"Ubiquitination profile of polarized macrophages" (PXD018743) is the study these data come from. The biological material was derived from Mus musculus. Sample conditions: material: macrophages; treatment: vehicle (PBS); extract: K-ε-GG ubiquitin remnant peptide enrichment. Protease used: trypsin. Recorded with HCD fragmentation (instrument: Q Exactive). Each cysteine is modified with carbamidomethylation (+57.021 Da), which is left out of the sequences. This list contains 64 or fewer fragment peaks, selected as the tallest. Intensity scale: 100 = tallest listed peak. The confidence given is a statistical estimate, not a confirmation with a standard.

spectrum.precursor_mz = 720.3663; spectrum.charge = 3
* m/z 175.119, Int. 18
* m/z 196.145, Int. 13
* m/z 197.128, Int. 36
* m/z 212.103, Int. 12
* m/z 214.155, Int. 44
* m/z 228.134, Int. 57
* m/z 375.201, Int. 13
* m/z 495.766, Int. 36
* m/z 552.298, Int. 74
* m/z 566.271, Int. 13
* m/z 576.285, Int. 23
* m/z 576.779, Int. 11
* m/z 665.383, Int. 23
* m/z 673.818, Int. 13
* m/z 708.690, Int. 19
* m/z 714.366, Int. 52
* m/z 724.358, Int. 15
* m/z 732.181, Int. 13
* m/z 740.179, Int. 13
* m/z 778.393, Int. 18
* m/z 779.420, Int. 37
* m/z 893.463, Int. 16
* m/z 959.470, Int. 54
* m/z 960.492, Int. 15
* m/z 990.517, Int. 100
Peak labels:
- 175.119: y1
- 552.298: y4
- 665.383: y5
- 779.420: y6
- 893.463: y7
- 990.517: y8
- 495.766: y8^2
- 778.393: y12^2
- 959.470: y15^2
- 576.285: b9-H2O^2
- 576.779: b9-NH3^2
- 214.155: a2
- 714.366: prec-H2O^3
- 212.103: int PN
- 228.134: int NL
- 375.201: int NLF
- 566.271: int HAK(gg)D
Best candidate: QLAQYHAK(gg)DPNNLFMVR 99%
Calculated monoisotopic mass: 2158.0742 Da
Precursor mass error: +1.3 ppm
Intensity explained: 82%
Bonds covered: 8 of 16
From protein: 26S proteasome non-ATPase regulatory subunit 2 (Psmd2, Q8VDM4)
Residues: 747-763
Protein's organism: Mus musculus
Observed mass: 2158.077 Da